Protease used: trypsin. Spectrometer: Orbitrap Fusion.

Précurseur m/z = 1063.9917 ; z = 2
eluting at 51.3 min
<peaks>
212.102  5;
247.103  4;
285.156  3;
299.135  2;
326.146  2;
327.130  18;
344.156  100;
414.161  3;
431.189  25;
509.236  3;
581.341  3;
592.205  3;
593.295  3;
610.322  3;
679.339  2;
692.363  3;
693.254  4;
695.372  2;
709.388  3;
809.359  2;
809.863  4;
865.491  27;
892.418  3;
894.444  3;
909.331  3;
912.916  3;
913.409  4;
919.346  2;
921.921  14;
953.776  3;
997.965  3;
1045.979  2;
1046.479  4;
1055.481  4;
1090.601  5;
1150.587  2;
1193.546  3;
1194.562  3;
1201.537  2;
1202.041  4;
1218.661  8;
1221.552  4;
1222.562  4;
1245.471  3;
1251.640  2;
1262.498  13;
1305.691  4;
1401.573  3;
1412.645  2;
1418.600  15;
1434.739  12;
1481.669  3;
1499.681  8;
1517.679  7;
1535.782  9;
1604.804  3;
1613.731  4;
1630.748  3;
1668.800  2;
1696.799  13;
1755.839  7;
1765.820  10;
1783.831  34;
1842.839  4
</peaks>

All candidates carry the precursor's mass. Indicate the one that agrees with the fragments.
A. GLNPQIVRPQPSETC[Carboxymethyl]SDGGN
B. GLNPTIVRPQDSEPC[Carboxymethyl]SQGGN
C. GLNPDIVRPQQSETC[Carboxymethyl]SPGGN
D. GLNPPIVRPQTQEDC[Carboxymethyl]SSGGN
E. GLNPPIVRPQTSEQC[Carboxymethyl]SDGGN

Option C.

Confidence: 0.99
Identified fragments:
212.102: internal-NP
247.103: y3
285.156: b3
299.135: internal-SPGG
326.146: y4-18
327.130: y4-17
344.156: y4
414.161: y5-17
431.189: y5
581.341: internal-PDIVR
592.205: y6
593.295: b6-17
610.322: b6
692.363: b7-17
693.254: y7
709.388: b7
865.491: b8
892.418: b16^2
909.331: y9
912.916: y17-18^2
913.409: y17-17^2
921.921: y17^2
997.965: b19^2
1055.481: parent-17^2
1090.601: b10
1218.661: b11
1245.471: y12-17
1262.498: y12
1305.691: b12
1401.573: y13-17
1418.600: y13
1434.739: b13
1517.679: y14
1535.782: b14
1613.731: y15-17
1630.748: y15
1668.800: a15
1696.799: b15
1755.839: a16
1765.820: b16-18
1783.831: b16
1842.839: y17